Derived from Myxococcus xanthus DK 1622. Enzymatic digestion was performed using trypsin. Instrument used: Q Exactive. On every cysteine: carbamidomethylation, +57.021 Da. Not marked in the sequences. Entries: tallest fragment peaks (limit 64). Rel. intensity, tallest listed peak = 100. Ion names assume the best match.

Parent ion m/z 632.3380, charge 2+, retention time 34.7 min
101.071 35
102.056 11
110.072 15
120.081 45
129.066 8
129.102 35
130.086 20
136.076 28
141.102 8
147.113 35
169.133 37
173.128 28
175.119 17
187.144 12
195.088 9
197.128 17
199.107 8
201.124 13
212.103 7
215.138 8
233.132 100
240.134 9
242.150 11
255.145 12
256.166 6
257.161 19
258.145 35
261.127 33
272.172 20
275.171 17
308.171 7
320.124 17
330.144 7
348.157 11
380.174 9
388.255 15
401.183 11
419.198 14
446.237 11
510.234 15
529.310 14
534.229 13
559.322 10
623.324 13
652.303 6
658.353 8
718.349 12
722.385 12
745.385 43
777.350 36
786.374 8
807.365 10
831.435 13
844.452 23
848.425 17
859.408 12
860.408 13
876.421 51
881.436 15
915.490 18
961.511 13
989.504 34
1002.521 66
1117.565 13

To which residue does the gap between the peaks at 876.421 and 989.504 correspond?
The gap is 113.083, which matches leucine or isoleucine (L/I), residue mass 113.084.

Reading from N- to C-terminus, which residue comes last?
Lysine, i.e. K.

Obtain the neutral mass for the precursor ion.
Mass (neutral) 1262.661 Da, computed as (m/z − 1.00728) × 2.

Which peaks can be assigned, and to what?
* 147.113 = y1
* 275.171 = y2
* 388.255 = y3
* 534.229 = b4
* 777.350 = b7
* 876.421 = b8
* 989.504 = b9
* 1117.565 = b10
* 129.102 = y1-18
* 130.086 = y1-17
* 257.161 = y2-18
* 258.145 = y2-17
* 380.174 = b7-18(2+)
* 848.425 = a8
* 961.511 = a9
* 101.071 = immonium Q
* 120.081 = immonium F

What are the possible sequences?
#1 RFDDATAVLQK 99%
Further peaks fit a co-eluting peptide: M[Oxidation]ISAVSEASVPR (2+, m/z 631.82): y1 175.119, b2 261.127, y2 272.172, b3 348.157, b4 419.198, y5 529.310, y6 658.353, y7 745.385, y8 844.452, y9 915.490, y10 1002.521